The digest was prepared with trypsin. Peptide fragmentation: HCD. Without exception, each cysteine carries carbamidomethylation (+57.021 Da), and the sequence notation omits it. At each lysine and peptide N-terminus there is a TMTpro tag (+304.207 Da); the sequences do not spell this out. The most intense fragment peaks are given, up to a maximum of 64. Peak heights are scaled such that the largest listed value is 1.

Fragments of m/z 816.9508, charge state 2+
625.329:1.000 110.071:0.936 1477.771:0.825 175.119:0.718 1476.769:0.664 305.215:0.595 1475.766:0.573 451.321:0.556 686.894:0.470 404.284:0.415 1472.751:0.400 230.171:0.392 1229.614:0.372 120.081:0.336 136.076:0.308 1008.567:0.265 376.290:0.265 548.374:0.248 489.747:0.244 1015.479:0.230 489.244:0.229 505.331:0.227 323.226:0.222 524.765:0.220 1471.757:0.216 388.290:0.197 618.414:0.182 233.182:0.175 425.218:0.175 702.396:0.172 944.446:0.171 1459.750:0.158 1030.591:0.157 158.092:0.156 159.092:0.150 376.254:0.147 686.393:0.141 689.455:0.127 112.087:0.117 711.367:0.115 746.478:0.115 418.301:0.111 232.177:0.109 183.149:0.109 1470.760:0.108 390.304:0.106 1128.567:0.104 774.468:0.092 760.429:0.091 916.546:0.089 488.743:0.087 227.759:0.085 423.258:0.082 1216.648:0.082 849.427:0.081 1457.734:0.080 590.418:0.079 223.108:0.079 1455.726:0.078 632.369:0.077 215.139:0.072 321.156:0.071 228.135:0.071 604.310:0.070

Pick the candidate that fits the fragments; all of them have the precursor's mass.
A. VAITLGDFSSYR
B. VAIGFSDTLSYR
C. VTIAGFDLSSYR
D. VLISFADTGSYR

C, sequence VTIAGFDLSSYR. Matching b and y ions: 6 for A, 4 for B, 13 for C and 4 for D.

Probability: 99%
Fragment assignments:
ion	m/z
imm(R-NH3)	112.087
imm(F)	120.081
imm(Y)	136.076
y1-NH3	158.092
y1	175.119
cleaved tag	305.215
y2-NH3	321.156
a1	376.290
b1	404.284
y3	425.218
b2	505.331
a3	590.418
b3	618.414
y5	625.329
b4	689.455
b5	746.478
y8	944.446
b7	1008.567
y9	1015.479
y10	1128.567
y11	1229.614